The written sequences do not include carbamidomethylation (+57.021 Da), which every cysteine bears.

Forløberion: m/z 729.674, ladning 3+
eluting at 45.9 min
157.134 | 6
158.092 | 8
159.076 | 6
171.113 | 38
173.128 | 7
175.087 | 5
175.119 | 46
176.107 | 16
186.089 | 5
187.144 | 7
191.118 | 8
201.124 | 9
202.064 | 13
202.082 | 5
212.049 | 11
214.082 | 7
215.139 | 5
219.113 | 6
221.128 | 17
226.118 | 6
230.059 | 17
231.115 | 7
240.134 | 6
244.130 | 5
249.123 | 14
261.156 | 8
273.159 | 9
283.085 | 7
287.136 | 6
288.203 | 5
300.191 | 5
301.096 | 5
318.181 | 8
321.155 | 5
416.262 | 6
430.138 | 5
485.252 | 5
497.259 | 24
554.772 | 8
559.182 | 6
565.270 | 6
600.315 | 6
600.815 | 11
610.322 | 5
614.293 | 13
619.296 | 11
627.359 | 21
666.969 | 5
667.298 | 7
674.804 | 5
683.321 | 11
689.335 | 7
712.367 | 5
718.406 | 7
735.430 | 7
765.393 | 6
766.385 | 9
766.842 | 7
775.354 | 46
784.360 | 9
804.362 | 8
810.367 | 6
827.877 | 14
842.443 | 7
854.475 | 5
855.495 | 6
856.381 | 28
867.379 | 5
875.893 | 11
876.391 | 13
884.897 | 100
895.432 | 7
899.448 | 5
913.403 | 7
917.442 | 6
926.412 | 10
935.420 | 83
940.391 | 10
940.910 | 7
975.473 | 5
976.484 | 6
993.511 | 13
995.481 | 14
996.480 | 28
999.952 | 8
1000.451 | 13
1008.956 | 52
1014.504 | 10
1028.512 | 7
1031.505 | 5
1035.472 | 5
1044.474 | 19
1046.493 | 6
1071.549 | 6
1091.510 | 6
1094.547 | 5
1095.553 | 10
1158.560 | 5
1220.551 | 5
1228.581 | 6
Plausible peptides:
1. VAFTGGSW[Oxidation]QEDEEYRQLR (90%)
Chemical formula: C95H139N27O33
Calculated mass: 2186.0029 Da
Intensity explained: 60%
Cleavages seen: 15 of 17
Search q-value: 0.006
From protein: Formylmethanofuran dehydrogenase, subunit E (Moth_1467, Q2RIG2)
Position in protein: 96-113
Ions assigned: 175.119 y1; 288.203 y2; 416.262 y3; 735.430 y5; 993.511 y7; 497.259 y7^2; 554.772 y8^2; 619.296 y9^2; 683.321 y10^2; 784.360 y11^2; 827.877 y12^2; 856.381 y13^2; 884.897 y14^2; 935.420 y15^2; 1008.956 y16^2; 1044.474 y17^2; 171.113 b2; 318.181 b3; 158.092 y1-NH3; 718.406 y5-NH3; 976.484 y7-NH3; 1091.510 y8-NH3; 1220.551 y9-NH3; 674.804 y10-NH3^2; 775.354 y11-H2O^2; 875.893 y14-H2O^2; 876.391 y14-NH3^2; 926.412 y15-H2O^2; 999.952 y16-H2O^2; 1000.451 y16-NH3^2; 1035.472 y17-H2O^2; 804.362 b8-H2O; 159.076 int. TG; 191.118 int. AF-CO; 202.082 int. GGS; 219.113 int. AF; 221.128 int. FT-CO; 231.115 int. FT-H2O; 249.123 int. FT

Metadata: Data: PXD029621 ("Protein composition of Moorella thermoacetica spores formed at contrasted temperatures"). The sample is from Moorella thermoacetica ATCC 39073. Sample conditions: strain: ATCC 39073; material: spores; treatment: sporulation at 55 °C; medium: meat liver agar; extract: total spore protein extract. enzyme=trypsin. Spectra were acquired by HCD fragmentation; the instrument was Exactive Plus.